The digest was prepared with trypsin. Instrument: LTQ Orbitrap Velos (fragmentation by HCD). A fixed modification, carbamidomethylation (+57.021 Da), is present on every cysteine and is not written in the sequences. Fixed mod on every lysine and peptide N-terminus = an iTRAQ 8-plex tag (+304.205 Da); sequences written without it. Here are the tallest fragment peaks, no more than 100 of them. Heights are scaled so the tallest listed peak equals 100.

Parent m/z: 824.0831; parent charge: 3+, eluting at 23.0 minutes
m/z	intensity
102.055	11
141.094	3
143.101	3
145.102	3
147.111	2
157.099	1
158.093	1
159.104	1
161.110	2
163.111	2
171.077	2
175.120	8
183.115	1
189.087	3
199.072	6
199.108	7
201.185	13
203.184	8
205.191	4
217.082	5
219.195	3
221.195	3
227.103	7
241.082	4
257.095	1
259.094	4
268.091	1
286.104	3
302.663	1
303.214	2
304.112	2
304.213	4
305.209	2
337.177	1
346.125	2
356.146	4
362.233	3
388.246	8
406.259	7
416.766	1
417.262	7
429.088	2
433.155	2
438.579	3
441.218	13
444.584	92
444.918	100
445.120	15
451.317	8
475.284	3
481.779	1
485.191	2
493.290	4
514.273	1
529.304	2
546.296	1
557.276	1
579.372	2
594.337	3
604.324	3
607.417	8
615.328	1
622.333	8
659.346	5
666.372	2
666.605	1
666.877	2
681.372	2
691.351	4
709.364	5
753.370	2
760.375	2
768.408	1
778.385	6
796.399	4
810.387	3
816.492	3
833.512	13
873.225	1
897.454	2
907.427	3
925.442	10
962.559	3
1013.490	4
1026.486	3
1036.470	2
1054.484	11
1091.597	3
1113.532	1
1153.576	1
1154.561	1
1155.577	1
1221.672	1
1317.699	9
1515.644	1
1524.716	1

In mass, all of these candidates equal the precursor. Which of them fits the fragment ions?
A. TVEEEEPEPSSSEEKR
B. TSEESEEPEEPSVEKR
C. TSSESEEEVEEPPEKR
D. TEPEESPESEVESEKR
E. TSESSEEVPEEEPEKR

TSESSEEVPEEEPEKR, choice E. How many b and y ions match? 4 for A, 6 for B, 11 for C, 4 for D and 18 for E.

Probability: 99%
Peak identities:
- 102.055: E immonium
- 158.093: y(1)-17
- 175.120: y(1)
- 286.104: internal SES-18
- 304.112: internal SES
- 304.213: y(2)^2
- 305.209: cleaved tag
- 346.125: internal SEE
- 356.146: internal PEE
- 406.259: b(1)
- 417.262: y(4)^2
- 433.155: internal ESSE
- 475.284: b(2)-18
- 481.779: y(5)^2
- 485.191: internal PEEE
- 493.290: b(2)
- 546.296: y(6)^2
- 594.337: a(3)
- 604.324: b(3)-18
- 607.417: y(2)
- 622.333: b(3)
- 659.346: y(8)^2
- 681.372: a(4)
- 691.351: b(4)-18
- 709.364: b(4)
- 768.408: a(5)
- 778.385: b(5)-18
- 796.399: b(5)
- 816.492: y(4)-17
- 833.512: y(4)
- 897.454: a(6)
- 907.427: b(6)-18
- 925.442: b(6)
- 962.559: y(5)
- 1026.486: a(7)
- 1036.470: b(7)-18
- 1054.484: b(7)
- 1091.597: y(6)
- 1317.699: y(8)